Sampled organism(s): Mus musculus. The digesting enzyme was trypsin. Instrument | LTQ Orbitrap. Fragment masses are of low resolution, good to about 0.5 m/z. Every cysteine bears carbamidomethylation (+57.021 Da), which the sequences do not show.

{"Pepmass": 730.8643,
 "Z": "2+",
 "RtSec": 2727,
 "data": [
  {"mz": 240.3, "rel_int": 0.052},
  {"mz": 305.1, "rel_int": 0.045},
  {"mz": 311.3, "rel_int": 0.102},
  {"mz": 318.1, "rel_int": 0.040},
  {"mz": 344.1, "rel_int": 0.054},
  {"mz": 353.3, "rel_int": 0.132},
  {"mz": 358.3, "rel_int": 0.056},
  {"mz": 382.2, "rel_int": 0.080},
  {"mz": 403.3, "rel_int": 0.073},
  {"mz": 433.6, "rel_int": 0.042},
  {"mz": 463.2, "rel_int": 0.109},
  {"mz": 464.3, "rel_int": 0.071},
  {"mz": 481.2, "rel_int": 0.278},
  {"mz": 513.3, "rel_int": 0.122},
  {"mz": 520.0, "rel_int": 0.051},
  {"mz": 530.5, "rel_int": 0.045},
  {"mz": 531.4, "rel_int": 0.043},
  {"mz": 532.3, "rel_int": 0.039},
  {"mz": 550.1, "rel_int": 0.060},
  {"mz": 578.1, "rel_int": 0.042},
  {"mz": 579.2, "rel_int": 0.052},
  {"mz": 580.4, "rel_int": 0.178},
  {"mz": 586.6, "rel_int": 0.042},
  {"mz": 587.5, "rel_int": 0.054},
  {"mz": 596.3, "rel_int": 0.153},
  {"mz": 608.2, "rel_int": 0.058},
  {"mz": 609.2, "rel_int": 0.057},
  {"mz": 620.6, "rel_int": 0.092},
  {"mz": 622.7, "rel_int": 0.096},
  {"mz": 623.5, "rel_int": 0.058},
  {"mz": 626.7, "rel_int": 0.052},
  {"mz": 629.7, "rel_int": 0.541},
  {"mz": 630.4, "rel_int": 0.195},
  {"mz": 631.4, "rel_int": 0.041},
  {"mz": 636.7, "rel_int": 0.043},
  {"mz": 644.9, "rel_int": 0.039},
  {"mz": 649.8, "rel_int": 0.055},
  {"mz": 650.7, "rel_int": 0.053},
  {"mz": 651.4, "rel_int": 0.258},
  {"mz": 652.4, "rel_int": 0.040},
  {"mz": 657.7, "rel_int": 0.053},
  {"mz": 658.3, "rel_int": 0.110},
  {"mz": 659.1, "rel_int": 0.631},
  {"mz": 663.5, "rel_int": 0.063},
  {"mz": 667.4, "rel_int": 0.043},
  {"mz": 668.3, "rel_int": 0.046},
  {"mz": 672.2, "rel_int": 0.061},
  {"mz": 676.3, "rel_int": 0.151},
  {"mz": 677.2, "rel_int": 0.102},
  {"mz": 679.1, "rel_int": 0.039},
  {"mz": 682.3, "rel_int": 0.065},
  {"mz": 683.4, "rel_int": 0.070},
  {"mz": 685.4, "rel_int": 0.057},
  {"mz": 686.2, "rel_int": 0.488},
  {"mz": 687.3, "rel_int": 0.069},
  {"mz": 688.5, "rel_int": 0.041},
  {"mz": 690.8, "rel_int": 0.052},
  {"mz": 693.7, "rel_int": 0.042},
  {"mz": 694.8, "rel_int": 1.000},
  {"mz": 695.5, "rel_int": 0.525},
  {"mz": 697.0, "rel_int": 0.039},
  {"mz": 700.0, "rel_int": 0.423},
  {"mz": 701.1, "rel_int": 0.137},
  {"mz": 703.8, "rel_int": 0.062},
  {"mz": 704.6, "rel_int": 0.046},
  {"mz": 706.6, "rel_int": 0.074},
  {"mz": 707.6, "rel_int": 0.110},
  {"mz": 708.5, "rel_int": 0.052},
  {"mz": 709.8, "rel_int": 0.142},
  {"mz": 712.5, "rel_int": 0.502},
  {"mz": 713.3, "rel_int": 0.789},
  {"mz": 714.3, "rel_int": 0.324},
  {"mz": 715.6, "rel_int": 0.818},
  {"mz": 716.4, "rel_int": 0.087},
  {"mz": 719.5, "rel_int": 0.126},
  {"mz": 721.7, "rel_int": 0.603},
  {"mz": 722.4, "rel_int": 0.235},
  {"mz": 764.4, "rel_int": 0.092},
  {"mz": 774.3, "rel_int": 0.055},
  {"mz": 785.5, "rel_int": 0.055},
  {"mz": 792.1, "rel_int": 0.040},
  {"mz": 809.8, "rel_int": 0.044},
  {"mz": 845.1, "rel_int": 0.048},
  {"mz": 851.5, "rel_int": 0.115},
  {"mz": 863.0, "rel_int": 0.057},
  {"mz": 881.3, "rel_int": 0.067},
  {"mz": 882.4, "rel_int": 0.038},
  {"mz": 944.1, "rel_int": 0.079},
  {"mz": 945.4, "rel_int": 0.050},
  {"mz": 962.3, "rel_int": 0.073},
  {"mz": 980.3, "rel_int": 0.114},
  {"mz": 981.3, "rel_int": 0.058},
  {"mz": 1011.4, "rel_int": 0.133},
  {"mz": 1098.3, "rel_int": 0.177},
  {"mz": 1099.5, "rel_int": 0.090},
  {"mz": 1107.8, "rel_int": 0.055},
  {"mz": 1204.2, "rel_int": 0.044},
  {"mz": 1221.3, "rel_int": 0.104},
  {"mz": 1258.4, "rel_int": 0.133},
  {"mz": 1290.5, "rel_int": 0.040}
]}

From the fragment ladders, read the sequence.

The neutral mass is 1459.714 Da for the 2+ precursor at m/z 730.8643.

y series, C-terminal residue first, counted from water plus a proton (19.018):
y? 353.3: +334.3 = unidentified residues
y? 481.2: +127.9 = K/Q
y? 580.4: +99.2 = V
y? 651.4: +71.0 = A
y? 764.4: +113.0 = L/I
y? 851.5: +87.1 = S
y? 1011.4: +159.9 = C(+57.02)
y? 1098.3: +86.9 = S
y? 1258.4: +160.1 = C(+57.02)
Difference between MH+ and the last y ion: 202.3 = perhaps A + M, or D + S, or T + T (order unknown)

b ladder, starting at 1.007 for a proton, read from the N-terminus:
b? 881.3: +880.3 = unidentified residues
b? 980.3: +99.0 = V
b? 1221.3: +241.0 = perhaps K/Q + L/I (order unknown)
Difference between MH+ less water and the last b ion: 221.4 = unidentified residues

The complement of y 353.3 lies 112.9 from b 1221.3: L/I

Combined: [202.3]CSCSLAV(K/Q)L[221.4]. These steps give only the mass of each gap. Any L could be I.

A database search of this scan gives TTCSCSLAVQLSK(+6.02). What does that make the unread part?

TT weighs 202.095, for the gap of 202.3.
SK(+6.02) weighs 221.147, for the gap of 221.4.
Calculated mass 1459.711 Da; observed 1459.714 Da.

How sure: 99%
Peak labels:
| m/z | ion |
|---|---|
| 353.3 | y3 |
| 463.2 | y4-H2O |
| 481.2 | y4 |
| 580.4 | y5 |
| 629.7 | y11++ |
| 651.4 | y6 |
| 652.4 | y6 isotope |
| 679.1 | b6-H2O |
| 721.7 | parent-H2O++ |
| 764.4 | y7 |
| 792.1 | b7-H2O |
| 851.5 | y8 |
| 881.3 | b8 |
| 882.4 | b8 isotope |
| 962.3 | b9-H2O |
| 980.3 | b9 |
| 981.3 | b9 isotope |
| 1011.4 | y9 |
| 1098.3 | y10 |
| 1099.5 | y10 isotope |
| 1221.3 | b11 |
| 1258.4 | y11 |
| 1290.5 | b12-H2O |